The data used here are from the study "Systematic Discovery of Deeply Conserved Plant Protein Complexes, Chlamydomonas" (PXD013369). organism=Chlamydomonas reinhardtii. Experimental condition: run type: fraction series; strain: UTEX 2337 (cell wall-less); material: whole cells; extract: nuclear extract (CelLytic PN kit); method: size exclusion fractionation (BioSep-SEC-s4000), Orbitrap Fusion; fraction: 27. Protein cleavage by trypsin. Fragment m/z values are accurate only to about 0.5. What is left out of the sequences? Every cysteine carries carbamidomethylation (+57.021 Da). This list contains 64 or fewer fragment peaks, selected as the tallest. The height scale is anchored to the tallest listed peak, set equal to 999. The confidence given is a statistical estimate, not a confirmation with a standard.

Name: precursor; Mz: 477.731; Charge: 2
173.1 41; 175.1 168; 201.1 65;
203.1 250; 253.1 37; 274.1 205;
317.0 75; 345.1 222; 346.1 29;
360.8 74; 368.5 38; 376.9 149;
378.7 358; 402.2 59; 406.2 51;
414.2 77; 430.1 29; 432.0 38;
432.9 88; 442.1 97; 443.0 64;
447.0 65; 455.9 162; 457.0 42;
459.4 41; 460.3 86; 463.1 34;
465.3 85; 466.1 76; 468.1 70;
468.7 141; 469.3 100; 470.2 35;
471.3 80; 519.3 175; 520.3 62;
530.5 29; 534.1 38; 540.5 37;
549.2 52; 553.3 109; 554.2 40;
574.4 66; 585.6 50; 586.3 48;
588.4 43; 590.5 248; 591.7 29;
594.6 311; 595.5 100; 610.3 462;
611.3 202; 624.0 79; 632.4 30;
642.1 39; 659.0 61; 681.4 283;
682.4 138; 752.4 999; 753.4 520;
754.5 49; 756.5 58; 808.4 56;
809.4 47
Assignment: AMAAGFCVK (prob. 99%)
Modifications: only the fixed ones
Formula: C41H67N11O11S2
Monoisotopic mass: 953.4463 Da
Explained intensity: 55%
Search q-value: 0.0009
Taxon: Chlamydomonas reinhardtii
Interpreted peaks:
  175.1 a2
  203.1 b2
  274.1 b3
  345.1 b4
  376.9 y7 2+
  402.2 b5
  406.2 y3
  442.1 y8 2+
  468.7 precursor-H2O 2+
  549.2 b6
  553.3 y4
  554.2 y4 isotope
  610.3 y5
  611.3 y5 isotope
  681.4 y6
  682.4 y6 isotope
  752.4 y7
  753.4 y7 isotope
  808.4 b8